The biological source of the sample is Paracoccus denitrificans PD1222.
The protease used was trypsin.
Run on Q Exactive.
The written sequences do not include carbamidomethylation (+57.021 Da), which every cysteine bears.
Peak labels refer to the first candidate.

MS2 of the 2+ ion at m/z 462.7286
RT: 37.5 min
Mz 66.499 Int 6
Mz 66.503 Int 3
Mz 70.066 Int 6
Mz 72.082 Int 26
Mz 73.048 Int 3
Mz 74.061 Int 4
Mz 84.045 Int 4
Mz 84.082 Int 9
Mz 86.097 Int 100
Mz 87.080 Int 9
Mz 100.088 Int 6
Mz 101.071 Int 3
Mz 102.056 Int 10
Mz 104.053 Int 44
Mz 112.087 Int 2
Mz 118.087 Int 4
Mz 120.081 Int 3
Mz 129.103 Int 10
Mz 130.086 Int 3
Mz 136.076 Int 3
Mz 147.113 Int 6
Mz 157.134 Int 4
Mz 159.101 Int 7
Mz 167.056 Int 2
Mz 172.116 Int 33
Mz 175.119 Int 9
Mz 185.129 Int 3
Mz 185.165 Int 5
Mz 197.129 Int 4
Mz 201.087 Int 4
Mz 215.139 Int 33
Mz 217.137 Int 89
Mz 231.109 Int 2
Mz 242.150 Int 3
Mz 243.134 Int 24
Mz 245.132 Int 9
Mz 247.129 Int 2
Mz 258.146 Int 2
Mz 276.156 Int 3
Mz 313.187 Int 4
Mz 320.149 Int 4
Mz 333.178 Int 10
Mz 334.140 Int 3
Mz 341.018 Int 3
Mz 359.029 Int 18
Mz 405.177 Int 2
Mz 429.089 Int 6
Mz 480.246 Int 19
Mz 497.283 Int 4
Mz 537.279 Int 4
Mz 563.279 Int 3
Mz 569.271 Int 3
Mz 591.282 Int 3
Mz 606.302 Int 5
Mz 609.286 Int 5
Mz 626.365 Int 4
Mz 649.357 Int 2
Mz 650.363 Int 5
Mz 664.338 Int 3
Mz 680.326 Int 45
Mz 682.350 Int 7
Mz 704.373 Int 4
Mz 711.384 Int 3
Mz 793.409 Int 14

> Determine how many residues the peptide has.
Its length is 8 residues.

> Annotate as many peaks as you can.
147.113 [y1], 276.156 [y2], 333.178 [y3], 480.246 [y4], 609.286 [y5], 680.326 [y6], 793.409 [y7], 245.132 [b2], 129.103 [y1-18], 130.086 [y1-17], 258.146 [y2-18], 591.282 [y5-18], 217.137 [a2], 157.134 [internal-IA-28], 185.129 [internal-IA], 201.087 [internal-AE], 334.140 [internal-EFG], 405.177 [internal-AEFG], 84.045 [immonium E-18], 84.082 [immonium K-17], 86.097 [immonium L/I], 102.056 [immonium E], 104.053 [immonium M], 120.081 [immonium F]

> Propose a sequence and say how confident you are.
{"MIAEFGEK": "confident"}

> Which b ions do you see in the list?
b2.

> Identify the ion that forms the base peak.
Peak at m/z 86.097, assigned immonium L/I: the immonium ion of leucine or isoleucine.